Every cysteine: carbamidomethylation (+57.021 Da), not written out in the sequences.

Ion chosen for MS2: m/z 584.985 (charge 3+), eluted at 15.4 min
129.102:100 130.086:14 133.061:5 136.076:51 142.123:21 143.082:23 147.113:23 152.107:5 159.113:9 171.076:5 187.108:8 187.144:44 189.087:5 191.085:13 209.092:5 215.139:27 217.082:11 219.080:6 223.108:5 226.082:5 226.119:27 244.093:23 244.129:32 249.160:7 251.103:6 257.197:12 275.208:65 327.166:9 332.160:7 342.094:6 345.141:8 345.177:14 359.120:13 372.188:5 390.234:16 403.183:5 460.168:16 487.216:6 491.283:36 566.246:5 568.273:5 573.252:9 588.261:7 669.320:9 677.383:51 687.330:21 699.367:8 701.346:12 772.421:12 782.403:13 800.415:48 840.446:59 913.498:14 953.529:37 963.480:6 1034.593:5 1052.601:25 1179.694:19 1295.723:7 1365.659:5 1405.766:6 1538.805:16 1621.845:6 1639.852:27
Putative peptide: ITDQDKVIYSVTDKK
How sure: almost certain
Molecular formula: C77H129N19O27 | Calculated mass: 1751.9305 Da | Matched intensity: 80% | Cleavages seen: 12 of 14 | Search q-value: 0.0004 | Observed mass: 1751.933 Da
Peak annotations:
y1-H2O	129.10
y1-NH3	130.09
Imm-Y	136.08
y1	147.11
y3-NH3^2+	187.11
a2	187.14
internal-TD-CO	189.09
b2	215.14
internal-TD	217.08
internal-YS-CO	223.11
internal-DQ	244.09
internal-DK	244.13
internal-YS	251.10
y2-H2O	257.20
y2	275.21
internal-TDK-H2O	327.17
internal-TDQ	345.14
internal-TDK	345.18
internal-DQD	359.12
internal-QDK	372.19
y3	390.23
internal-SVTD	403.18
internal-TDQD	460.17
internal-DQDK	487.22
y4	491.28
b5	573.25
y6	677.38
b6	701.35
a7	772.42
b7-H2O	782.40
b7	800.42
y7	840.45
b8	913.50
y8	953.53
y9-H2O	1034.59
y9	1052.60
y11	1295.72
y12-H2O	1405.77
y13	1538.81
y14-H2O	1621.85
y14	1639.85

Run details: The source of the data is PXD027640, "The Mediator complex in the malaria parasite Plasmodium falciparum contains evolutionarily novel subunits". Material from Plasmodium falciparum 3D7 was analysed. Conditions of this sample: strain: 3D7; genotype: PfMed31 HA-tagged; treatment: bait: PfMed31-HA. Protein cleavage by trypsin. Source instrument: Q Exactive.